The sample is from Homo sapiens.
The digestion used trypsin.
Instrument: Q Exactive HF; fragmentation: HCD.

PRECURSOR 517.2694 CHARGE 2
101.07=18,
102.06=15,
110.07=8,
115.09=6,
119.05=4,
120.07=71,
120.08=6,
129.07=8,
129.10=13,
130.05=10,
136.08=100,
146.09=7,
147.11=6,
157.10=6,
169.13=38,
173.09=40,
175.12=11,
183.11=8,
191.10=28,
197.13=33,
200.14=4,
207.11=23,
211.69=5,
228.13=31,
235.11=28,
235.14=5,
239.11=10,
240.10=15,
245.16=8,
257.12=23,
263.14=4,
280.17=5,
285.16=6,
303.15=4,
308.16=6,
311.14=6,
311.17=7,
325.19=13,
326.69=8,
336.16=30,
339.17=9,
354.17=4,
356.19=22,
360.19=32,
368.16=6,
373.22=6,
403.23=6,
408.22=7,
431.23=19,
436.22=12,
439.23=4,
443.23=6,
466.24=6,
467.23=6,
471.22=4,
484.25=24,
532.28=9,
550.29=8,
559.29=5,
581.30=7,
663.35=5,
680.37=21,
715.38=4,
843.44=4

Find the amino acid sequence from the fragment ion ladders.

Neutral mass 1032.524 Da (precursor m/z 517.2694, 2+).

y-ion ladder, read starting at the C-terminus, from H2O plus a proton (19.018):
y1 120.07: +101.05 = T
y2 191.10: +71.03 = A
y3 354.17: +163.07 = Y
y5 550.29: +196.12 = a gap (could be P + V, in either order)
MH+ - last y ion: 483.24 = a stretch of undetermined residues

b ladder, read from the N-terminal end, beginning with a proton (1.007):
b? 129.07: +128.06 = a gap (could be Q, or A + G, in either order)
b? 228.13: +99.06 = V
b? 356.19: +128.06 = Q
b? 484.25: +128.06 = Q
b? 581.30: +97.05 = P
b? 680.37: +99.07 = V
b? 843.44: +163.07 = Y
End of the b ladder to MH+ - H2O: 172.08 = a gap (could be A + T, in either order)

These singly charged ions give only part of the sequence: (128.06 Da)VQQPVYAT.

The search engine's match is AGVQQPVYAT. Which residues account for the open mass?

The gap of 128.06 is AG, calculated 128.059.
Calculated mass 1032.524 Da; observed 1032.524 Da.

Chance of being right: 99%
What each peak is: 136.08 (imm Y) | 120.07 (y1+) | 173.09 (y2-H2O+) | 169.13 (int. PV-CO) | 197.13 (int. PV) | 360.19 (int. PVY) | 228.13 (b3+) | 336.16 (y3-H2O+) | 235.11 (int. YA) | 191.10 (y2+) | 484.25 (b5+) | 207.11 (int. YA-CO) | 257.12 (int. QQ) | 356.19 (b4+) | 680.37 (b7+) | 431.23 (int. PVYA) | 101.07 (a2+) | 102.06 (y1-H2O+) | 129.10 (int. GV-CO) | 325.19 (int. QPV) | 532.28 (y5-H2O+) | 339.17 (b4-NH3+) | 550.29 (y5+) | 129.07 (b2+) | 581.30 (b6+) | 285.16 (int. GVQ) | 157.10 (int. GV) | 467.23 (b5-NH3+) | 466.24 (b5-H2O+) | 663.35 (b7-NH3+) | 235.14 (int. VY-CO) | 263.14 (int. VY) | 843.44 (b8+) | 354.17 (y3+) | 200.14 (a3+)